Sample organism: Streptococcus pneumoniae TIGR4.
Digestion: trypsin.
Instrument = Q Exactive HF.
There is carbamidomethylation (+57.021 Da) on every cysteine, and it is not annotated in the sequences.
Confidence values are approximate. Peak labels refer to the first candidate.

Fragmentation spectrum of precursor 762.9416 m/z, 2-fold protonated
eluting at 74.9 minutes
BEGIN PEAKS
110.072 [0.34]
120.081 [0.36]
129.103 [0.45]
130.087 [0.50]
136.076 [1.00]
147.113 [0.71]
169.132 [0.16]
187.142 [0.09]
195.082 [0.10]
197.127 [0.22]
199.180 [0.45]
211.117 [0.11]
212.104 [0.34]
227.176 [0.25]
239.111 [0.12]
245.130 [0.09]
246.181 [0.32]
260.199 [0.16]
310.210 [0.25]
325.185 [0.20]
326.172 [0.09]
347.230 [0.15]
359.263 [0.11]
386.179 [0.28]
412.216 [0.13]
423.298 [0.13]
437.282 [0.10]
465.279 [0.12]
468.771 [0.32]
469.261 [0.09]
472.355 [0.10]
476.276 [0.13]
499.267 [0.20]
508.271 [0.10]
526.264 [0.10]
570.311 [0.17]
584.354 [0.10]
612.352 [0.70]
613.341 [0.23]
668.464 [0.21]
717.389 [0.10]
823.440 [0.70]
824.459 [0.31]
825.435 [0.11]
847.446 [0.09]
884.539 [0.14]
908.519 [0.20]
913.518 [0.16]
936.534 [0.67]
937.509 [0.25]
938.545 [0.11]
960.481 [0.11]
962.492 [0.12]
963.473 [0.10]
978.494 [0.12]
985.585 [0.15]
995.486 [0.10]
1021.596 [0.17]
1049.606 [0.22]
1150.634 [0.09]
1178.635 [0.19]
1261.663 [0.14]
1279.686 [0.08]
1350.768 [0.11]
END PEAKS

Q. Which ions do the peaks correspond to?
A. y1 = 147.11 | y2 = 246.18 | y3 = 347.23 | y4 = 476.28 | y8 = 913.52 | b3 = 386.18 | b4 = 499.27 | b5 = 612.35 | b7 = 823.44 | b8 = 936.53 | b8²⁺ = 468.77 | b9 = 1049.61 | b10 = 1178.64 | b11 = 1279.69 | y1-H2O = 129.10 | y1-NH3 = 130.09 | y12-H2O = 1350.77 | a5 = 584.35 | internal LPN = 325.19

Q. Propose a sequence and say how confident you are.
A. RNDLLPNLIETVK - near certain